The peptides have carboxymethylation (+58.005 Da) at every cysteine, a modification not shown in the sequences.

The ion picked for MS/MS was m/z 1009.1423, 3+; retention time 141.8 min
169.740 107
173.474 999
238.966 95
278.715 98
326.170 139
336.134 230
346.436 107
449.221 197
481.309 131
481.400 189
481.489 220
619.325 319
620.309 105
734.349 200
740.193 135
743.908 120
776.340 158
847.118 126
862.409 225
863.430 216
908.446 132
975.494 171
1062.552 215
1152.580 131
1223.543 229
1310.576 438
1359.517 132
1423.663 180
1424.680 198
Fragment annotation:
* 336.134 = y2
* 449.221 = y3
* 619.325 = y5
* 734.349 = y6
* 862.409 = y7
* 975.494 = y8
* 1223.543 = y10
* 1310.576 = y11
* 1423.663 = y12
* 776.340 = b7
* 326.170 = int. PEV
Hits:
#1 AESYPEVSIDQVGQVLSCSLQDGLICR | 0.90
Mods: only the fixed ones
Chemical formula: C127H205N33O48S2
Calculated monoisotopic mass: 3024.4056 Da
Mass error: -0.2 ppm
Backbone bonds with an ion: 10 of 26
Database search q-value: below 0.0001
Species: Sus scrofa
Neutral mass: 3024.405 Da

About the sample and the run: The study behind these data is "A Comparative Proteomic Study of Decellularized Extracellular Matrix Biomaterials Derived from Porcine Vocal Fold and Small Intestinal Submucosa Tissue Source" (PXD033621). The sample derives from Sus scrofa. Proteins were subjected to digestion with trypsin. Spectra were acquired on Orbitrap Fusion.